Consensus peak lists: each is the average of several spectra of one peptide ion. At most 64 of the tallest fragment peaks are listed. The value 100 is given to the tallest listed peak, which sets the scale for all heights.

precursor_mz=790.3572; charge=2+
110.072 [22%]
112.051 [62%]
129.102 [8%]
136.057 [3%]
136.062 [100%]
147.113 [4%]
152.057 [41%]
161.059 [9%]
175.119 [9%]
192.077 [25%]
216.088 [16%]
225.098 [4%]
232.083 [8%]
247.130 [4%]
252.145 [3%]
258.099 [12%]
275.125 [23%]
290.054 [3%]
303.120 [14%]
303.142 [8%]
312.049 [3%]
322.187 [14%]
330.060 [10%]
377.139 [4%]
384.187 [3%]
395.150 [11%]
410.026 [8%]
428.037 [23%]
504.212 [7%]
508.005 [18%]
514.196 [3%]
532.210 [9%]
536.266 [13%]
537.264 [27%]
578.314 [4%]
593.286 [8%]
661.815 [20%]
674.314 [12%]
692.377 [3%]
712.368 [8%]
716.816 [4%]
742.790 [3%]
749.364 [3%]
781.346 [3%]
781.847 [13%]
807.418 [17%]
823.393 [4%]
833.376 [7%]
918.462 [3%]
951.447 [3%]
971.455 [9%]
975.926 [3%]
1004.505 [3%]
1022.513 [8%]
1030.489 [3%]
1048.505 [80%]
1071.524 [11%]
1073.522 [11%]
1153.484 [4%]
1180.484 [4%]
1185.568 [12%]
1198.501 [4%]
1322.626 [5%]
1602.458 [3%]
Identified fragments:
ion	m/z
y9+	1048.51
imm H	110.07
y11++	661.82
y2+	322.19
p-NH3++	781.85
y10+	1185.57
b3+	395.15
y1+	175.12
b4+	532.21
y10++	593.29
a4+	504.21
y11+	1322.63
b3-H2O+	377.14
y7+	823.39
p-H2O++	781.35
y9-H2O+	1030.49
b4-H2O+	514.20
y8+	951.45
Candidate peptides: {"C(+57.02)PHHPQGSVEEFR": "99%"}
Modified residues: carbamidomethylation on C1 | Molecular formula: C67H98N22O21S | Calculated mass: 1578.6998 Da | Intensity explained: 29% | Backbone bonds with an ion: 7 of 12 | Order taken from the database: C1-P2, G7-E11

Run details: In terms of species, the sample is from Escherichia coli. Acquired with HCD fragmentation.